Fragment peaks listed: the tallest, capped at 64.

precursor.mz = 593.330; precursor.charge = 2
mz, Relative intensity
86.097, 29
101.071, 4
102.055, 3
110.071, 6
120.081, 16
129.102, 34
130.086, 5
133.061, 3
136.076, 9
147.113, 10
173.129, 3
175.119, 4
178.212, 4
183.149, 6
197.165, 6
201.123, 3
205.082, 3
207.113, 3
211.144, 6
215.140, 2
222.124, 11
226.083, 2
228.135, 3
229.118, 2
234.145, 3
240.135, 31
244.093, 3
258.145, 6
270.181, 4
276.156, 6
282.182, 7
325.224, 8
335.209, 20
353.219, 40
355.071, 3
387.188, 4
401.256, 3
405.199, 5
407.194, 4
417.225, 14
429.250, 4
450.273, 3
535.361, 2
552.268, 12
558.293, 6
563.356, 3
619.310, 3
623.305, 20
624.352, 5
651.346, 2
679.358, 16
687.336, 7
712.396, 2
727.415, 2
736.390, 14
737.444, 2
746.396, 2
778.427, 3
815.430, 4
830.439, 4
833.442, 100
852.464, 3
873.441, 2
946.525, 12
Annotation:
86.097: imm. L/I
102.055: imm. E
120.081: imm. F
129.102: y1-H2O
130.086: y1-NH3
147.113: y1
183.149: int(LP-CO)
211.144: int(LP)
222.124: b2-H2O
240.135: b2
258.145: y2-H2O
276.156: y2
282.182: b5++
325.224: a3
335.209: b3-H2O
353.219: b3
387.188: y3-H2O
405.199: y3
417.225: y7++
429.250: int(PLAF)
450.273: b4
535.361: a5
552.268: y4
558.293: int(PLAFE)
563.356: b5
623.305: y5
687.336: int(PLAFEE)
736.390: y6
815.430: y7-H2O
833.442: y7
946.525: y8
Candidates, best first: {"[Glu->pyro-Glu]-EKLPLAFEEK": "99%"}
Mods: cyclisation to pyroglutamate on the N-terminus | Chemical formula: C56H88N12O16 | Monoisotopic mass: 1184.6441 Da | Observed mass: 1184.645 Da | Stretches of unproven order: E1-K2

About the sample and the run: In terms of species, the sample is from Borreliella burgdorferi. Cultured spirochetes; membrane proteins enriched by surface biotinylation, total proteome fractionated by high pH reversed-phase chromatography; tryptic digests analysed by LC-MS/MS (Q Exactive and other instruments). Sample details: run type: fraction series; strain: B31-5A4; extract: total proteome, high pH reversed-phase fractionation; fraction: fraction 12.